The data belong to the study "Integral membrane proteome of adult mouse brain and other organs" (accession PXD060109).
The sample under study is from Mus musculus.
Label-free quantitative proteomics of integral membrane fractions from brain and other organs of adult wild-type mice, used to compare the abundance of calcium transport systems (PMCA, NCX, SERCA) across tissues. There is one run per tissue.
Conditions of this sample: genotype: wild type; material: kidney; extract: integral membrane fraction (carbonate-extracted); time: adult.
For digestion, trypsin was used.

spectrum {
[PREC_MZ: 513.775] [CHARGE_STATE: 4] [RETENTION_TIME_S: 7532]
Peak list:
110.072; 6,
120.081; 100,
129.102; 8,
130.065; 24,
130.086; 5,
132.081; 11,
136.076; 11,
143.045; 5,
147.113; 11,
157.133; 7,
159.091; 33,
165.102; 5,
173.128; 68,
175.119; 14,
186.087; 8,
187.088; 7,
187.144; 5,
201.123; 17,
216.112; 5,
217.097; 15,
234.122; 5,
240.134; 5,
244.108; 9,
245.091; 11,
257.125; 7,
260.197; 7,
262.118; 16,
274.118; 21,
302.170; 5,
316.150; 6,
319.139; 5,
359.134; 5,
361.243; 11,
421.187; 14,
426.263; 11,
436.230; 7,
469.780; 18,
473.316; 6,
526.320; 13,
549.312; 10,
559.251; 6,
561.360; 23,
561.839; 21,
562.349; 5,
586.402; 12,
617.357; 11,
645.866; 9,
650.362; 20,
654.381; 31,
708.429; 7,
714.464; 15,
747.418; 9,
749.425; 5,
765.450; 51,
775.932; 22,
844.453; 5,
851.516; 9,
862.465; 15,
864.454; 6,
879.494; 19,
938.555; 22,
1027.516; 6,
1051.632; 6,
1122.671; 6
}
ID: SLDWGWGQAISHQLLK(cam)R, probability 75%
Measured neutral mass: 2051.071 Da
Identified fragments:
110.072 Imm-H
159.091 Imm-W
173.128 a2+
175.119 y1+
186.087 int GQ
201.123 b2+
216.112 int WG-CO
244.108 int WG
257.125 int GQA
316.150 b3+
359.134 int DWG
426.263 y6++
469.780 y7++
473.316 y3+
526.320 y8++
559.251 b5+
561.839 y9++
586.402 y4+
617.357 y10-NH3++
645.866 y11-NH3++
654.381 y11++
714.464 y5+
747.418 y12++
775.932 y13++
851.516 y6+
938.555 y7+
1051.632 y8+
1122.671 y9+